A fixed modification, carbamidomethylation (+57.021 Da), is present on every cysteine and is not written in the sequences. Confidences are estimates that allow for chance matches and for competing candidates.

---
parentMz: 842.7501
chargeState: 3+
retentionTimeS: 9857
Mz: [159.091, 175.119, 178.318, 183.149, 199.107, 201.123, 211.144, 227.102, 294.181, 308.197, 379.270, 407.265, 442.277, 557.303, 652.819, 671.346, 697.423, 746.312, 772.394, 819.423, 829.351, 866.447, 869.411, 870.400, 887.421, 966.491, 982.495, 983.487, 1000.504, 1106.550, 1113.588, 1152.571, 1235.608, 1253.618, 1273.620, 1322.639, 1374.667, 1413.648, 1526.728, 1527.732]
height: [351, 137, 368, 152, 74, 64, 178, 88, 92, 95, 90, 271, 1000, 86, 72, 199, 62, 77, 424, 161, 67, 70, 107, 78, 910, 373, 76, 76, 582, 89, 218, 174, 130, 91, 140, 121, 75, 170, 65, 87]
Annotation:
175.119 y1
442.277 y4
557.303 y5
671.346 y6
772.394 y7
887.421 y8
1000.504 y9
1113.588 y10
1273.620 y11
1374.667 y12
211.144 b2
308.197 b3
407.265 b4
819.423 b8
966.491 b9
1152.571 b10
1253.618 b11
1413.648 b12
1526.728 b13
869.411 y8-H2O
870.400 y8-NH3
982.495 y9-H2O
983.487 y9-NH3
1235.608 b11-H2O
183.149 a2
379.270 a4
199.107 internal-PE-CO
227.102 internal-PE
294.181 internal-PPV
746.312 internal-PEGEFW
159.091 immonium W
1527.732 b13+i
Likeliest peptide: LPPVPEGEFWTCLLDTNDPAVR, 98%
Formula: C114H172N28O35S
Calculated mass: 2525.2261 Da
Matched intensity: 88%
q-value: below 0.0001
Residues the ladder does not order: L1-P2, P5-E8, P19-V21

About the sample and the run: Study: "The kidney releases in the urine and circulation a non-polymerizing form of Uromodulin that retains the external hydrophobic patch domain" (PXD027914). For digestion, trypsin was used. Tandem mass spectra were obtained by HCD.